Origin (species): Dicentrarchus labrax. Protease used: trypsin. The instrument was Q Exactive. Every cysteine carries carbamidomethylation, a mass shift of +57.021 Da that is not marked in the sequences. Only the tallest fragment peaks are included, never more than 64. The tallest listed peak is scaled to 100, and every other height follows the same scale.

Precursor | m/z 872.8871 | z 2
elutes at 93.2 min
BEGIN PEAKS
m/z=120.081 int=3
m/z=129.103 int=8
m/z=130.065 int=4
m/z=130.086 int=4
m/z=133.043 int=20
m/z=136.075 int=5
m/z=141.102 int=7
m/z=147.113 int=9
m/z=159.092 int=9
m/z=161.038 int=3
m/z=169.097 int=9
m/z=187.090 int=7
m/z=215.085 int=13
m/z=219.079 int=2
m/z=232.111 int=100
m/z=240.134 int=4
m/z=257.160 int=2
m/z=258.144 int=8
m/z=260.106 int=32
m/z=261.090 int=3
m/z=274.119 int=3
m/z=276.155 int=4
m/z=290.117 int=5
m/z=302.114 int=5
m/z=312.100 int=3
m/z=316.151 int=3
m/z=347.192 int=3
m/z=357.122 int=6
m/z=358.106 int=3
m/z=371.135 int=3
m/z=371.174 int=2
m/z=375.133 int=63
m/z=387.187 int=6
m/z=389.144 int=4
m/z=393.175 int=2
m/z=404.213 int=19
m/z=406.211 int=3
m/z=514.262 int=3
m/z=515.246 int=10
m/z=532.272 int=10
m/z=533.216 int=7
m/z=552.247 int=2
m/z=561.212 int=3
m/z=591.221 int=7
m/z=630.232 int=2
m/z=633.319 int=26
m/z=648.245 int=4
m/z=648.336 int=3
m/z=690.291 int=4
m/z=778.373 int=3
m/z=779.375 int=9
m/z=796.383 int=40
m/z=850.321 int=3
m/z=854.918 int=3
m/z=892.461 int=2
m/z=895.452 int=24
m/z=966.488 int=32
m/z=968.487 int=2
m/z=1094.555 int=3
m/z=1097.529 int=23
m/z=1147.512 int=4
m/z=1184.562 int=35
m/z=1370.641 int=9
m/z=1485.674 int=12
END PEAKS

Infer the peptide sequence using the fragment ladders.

The 2+ precursor ion, m/z 872.8871, has neutral mass 1743.760 Da.

y ions in order from the C-terminus, measured from water plus a proton (19.018):
y1 147.113: +128.095 = K
y2 276.155: +129.042 = E
y3 347.192: +71.037 = A
y4 404.213: +57.021 = G
y5 532.272: +128.059 = Q
y6 633.319: +101.047 = T
y7 796.383: +163.064 = Y
y8 895.452: +99.069 = V
y9 966.488: +71.036 = A
y10 1097.529: +131.041 = M
y11 1184.562: +87.033 = S
y12 1370.641: +186.079 = W
y13 1485.674: +115.033 = D
From the final y ion to the whole peptide (MH+): 259.09 = a gap, perhaps C(+57.02) + V, or M + Q

Start at 1.007 (a proton) and follow the b series from the N-terminus:
b2 260.106: +259.099 = a gap, perhaps C(+57.02) + V, or M + Q
b3 375.133: +115.027 = D
b4 561.212: +186.079 = W
b5 648.245: +87.033 = S
b7 850.321: +202.076 = a gap, perhaps A + M, or D + S, or T + T

Sequence with mass gaps: [gap 259.099]DWSMAVYTQGAEK.

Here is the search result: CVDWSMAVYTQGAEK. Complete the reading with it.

- C(cam)V: calculated 259.099, observed 259.099
Its calculated mass is 1743.760 Da, and the precursor gives 1743.760.

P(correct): 0.99
Peak annotations:
* 232.111 = a2
* 375.133 = b3
* 796.383 = y7
* 1184.562 = y11
* 966.488 = y9
* 260.106 = b2
* 633.319 = y6
* 895.452 = y8
* 1097.529 = y10
* 133.043 = a1
* 404.213 = y4
* 1485.674 = y13
* 515.246 = y5-NH3
* 532.272 = y5
* 147.113 = y1
* 159.092 = immonium W
* 1370.641 = y12
* 129.103 = y1-H2O
* 258.144 = y2-H2O
* 533.216 = a4
* 357.122 = b3-H2O
* 387.187 = y4-NH3
* 302.114 = internal DW
* 290.117 = internal SMA
* 136.075 = immonium Y
* 276.155 = y2
* 648.245 = b5
* 130.086 = y1-NH3
* 389.144 = internal DWS
* 274.119 = internal WS
* 371.135 = internal DWS-H2O
* 514.262 = y5-H2O
* 347.192 = y3
* 850.321 = b7
* 778.373 = y7-H2O
* 561.212 = b4
* 630.232 = b5-H2O
* 393.175 = internal YTQ
* 219.079 = internal SM